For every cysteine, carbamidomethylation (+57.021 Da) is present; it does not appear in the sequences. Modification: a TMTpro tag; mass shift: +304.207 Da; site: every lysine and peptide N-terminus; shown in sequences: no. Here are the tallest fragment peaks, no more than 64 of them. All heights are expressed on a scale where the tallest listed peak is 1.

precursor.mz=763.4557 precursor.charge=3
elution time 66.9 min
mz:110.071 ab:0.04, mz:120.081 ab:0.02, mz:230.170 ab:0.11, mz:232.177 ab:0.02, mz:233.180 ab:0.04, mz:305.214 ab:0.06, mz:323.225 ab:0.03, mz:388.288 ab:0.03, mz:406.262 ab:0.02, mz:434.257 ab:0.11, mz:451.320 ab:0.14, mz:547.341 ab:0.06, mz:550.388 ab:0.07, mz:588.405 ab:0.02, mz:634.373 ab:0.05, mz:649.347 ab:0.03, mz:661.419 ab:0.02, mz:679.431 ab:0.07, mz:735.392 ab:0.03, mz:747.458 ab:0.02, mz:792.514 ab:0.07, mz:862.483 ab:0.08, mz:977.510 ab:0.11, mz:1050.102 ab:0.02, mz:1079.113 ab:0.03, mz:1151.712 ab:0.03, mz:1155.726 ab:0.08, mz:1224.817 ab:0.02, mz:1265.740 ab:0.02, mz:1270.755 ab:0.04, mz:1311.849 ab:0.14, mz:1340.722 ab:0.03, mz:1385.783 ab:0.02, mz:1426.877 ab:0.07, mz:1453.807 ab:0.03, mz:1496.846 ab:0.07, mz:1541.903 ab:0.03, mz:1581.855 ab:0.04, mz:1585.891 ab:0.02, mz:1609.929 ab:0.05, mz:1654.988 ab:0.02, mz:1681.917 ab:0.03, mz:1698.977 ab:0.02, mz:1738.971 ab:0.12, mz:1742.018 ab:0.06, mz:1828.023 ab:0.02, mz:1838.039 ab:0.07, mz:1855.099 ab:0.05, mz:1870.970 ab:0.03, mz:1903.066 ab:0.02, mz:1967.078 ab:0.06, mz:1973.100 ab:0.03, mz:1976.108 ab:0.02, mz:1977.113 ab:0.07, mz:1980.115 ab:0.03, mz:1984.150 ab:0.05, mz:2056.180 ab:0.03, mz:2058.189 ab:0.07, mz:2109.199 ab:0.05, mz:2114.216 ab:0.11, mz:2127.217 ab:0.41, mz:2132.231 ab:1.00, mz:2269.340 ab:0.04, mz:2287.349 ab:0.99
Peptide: EISIDDSKLEVK
Estimated probability: 99%
Calculated mass: 2287.3457 Da
Cleavages seen: 11 of 11
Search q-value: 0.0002
Precursor neutral mass: 2287.345 Da
Annotation: intact tag 305.214, a1 406.262, b1 434.257, y1 451.320, b2 547.341, y2 550.388, b3 634.373, y3-H2O 661.419, y3 679.431, b4 747.458, y4 792.514, b5 862.483, b6 977.510, y5 1224.817, y6 1311.849, y7 1426.877, b8 1496.846, y8 1541.903, b9 1609.929, y9 1654.988, b10 1738.971, y10 1742.018, b11 1838.039, y11 1855.099

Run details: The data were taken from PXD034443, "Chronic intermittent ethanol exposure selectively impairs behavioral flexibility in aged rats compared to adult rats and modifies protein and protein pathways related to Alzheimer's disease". organism=Rattus norvegicus. Conditions of this sample: material: hippocampus; time: young adult (8 weeks old at start); tmt mix: ethanol gavage and water gavage rats; fraction: 24. Protease for the digest: trypsin. Acquisition instrument: Q Exactive HF.